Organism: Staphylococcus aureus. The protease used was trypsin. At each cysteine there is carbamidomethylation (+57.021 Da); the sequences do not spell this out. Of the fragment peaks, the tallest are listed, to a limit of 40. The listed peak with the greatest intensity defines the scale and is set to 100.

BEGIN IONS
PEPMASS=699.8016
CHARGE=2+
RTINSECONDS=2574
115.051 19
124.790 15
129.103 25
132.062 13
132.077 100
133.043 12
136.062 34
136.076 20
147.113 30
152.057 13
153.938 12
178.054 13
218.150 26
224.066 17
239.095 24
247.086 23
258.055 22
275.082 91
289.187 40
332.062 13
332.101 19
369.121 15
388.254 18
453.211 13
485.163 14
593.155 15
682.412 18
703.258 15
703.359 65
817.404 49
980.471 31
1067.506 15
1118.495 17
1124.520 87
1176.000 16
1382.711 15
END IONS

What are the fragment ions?
y1+ +K at 147.113 | y2+ +A at 218.150 | y3+ +A at 289.187 | y4+ +V at 388.254 | y7+ +GEE at 703.359 | y8+ +N at 817.404 | y9+ +Y at 980.471 | y10+ +S at 1067.506 | y11+ +G at 1124.520 | b2+ +NC at 275.082 | b3+ +G at 332.101 | y1-H2O+ at 129.103 | b2-NH3+ at 258.055 | a2+ at 247.086 | imm C(cam) at 133.043 | imm Y at 136.076

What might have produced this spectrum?
1. NCGSYNGEEVAAK [0.99]